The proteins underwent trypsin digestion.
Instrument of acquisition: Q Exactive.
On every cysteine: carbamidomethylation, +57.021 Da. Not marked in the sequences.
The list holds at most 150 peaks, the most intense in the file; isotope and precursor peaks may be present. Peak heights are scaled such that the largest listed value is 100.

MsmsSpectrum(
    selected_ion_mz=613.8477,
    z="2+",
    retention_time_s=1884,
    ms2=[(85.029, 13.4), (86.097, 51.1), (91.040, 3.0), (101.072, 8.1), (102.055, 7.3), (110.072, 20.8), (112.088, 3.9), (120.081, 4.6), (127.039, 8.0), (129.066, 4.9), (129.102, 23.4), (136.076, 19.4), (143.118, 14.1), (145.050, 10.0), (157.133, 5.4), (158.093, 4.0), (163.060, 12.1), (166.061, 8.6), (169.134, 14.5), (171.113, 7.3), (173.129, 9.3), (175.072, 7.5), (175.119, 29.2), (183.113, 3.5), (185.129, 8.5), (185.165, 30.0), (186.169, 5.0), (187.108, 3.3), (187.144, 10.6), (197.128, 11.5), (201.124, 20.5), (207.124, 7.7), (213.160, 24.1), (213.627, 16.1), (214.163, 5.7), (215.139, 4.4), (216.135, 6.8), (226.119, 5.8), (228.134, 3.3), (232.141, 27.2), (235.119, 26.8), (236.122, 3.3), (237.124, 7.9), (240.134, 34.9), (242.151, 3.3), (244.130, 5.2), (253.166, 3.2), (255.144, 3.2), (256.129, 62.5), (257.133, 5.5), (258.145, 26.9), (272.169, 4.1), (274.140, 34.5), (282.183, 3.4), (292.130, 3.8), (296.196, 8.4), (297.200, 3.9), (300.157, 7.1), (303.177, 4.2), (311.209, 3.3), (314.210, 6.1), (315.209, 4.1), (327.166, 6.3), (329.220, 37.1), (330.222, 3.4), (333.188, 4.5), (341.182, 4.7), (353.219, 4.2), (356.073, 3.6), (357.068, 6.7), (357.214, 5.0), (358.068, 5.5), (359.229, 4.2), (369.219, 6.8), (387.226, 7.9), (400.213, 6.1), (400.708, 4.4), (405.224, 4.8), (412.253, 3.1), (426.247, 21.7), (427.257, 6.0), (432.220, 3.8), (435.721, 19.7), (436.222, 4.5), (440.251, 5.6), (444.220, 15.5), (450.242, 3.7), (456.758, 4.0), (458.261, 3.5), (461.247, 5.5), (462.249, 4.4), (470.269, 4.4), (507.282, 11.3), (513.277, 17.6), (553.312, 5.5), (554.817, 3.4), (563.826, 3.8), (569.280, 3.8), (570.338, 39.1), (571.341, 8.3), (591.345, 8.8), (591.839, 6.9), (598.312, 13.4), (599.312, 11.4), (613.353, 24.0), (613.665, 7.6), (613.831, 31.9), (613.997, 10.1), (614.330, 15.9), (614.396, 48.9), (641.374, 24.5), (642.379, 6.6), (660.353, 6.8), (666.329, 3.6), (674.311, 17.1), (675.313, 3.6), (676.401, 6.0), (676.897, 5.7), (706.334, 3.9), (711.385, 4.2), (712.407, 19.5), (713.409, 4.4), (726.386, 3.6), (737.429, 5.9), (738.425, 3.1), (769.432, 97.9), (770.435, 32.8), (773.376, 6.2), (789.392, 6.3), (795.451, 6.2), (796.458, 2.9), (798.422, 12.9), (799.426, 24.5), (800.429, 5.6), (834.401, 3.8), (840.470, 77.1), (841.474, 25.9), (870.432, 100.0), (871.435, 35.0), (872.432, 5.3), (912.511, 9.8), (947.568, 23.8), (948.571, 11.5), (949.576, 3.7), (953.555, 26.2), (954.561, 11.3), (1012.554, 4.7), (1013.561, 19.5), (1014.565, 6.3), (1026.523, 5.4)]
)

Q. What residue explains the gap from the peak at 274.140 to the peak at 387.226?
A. The interval measures 113.086 and matches leucine or isoleucine (L/I), residue mass 113.084.

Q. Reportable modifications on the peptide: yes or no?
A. Negative.

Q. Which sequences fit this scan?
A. SSVLAGAAPQAVR
Confidence in the match: firm, 99%

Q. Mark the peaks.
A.
mz,ion
175.119,y1
570.338,y5
641.374,y6
712.407,y7
769.432,y8
840.470,y9
953.555,y10
175.072,b2
274.140,b3
387.226,b4
458.261,b5
158.093,y1-NH3
553.312,y5-NH3
256.129,b3-H2O
440.251,b5-H2O
359.229,a4
240.134,AAP internal
242.151,LAG internal
86.097,imm. L/I
101.072,imm. Q
112.088,imm. R-NH3
257.133,b3-H2O isotope
571.341,y5 isotope
642.379,y6 isotope
713.409,y7 isotope
770.435,y8 isotope
841.474,y9 isotope
954.561,y10 isotope
Likely co-fragmented peptide: ISGVPVTEPDGR (2+), giving b2 201.124, y2 232.141, b3 258.145, b4 357.214, y4 444.220, y6 674.311, y7 773.376, y8 870.432, y10 1026.523